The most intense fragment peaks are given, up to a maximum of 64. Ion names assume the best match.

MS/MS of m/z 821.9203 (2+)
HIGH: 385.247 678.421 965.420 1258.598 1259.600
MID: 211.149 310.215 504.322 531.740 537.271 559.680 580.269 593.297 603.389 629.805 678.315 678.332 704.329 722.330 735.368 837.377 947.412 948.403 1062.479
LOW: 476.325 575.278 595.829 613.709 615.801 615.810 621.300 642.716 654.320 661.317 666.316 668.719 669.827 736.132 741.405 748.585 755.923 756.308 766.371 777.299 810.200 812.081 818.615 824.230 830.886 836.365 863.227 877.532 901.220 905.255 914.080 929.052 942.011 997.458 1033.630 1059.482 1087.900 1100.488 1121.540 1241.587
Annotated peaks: {"y4": 385.247, "y7": 678.421, "b9": 965.420, "b12 M+1": 1259.600, "b12": 1258.598, "internal-PPVPL": 504.322, "internal-VPL": 310.215, "b9-17": 948.403, "internal-PPVPLV": 603.389, "b10": 1062.479, "b7-18": 704.329, "b7": 722.330, "b9-18": 947.412, "b6": 593.297, "b12-17": 1241.587, "b6-18": 575.278, "b8": 836.365}
Putative peptide: SLFSSAENEPPVPLVG [90%]
Modifications: none; Precursor error: +0.6 ppm; Explained intensity: 65%; Cleavages seen: 6 of 15; Protein: Carbonic anhydrase 3 (Ca3, P16015); Location: 227-242; Precursor neutral mass: 1641.826 Da

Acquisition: Sample origin: Mus musculus. The study builds a DIA-MS peptidomics workflow for mouse plasma, using organ-derived peptides to make empirical spectral libraries. Peptide extracts from plasma and eleven organs were acquired by DDA and DIA, used to build libraries, and then applied to plasma DIA data. Conditions of this sample: material: liver; extract: endogenous peptide extract. Note that the peptides were measured with no protease digestion. Spectra were acquired on timsTOF HT.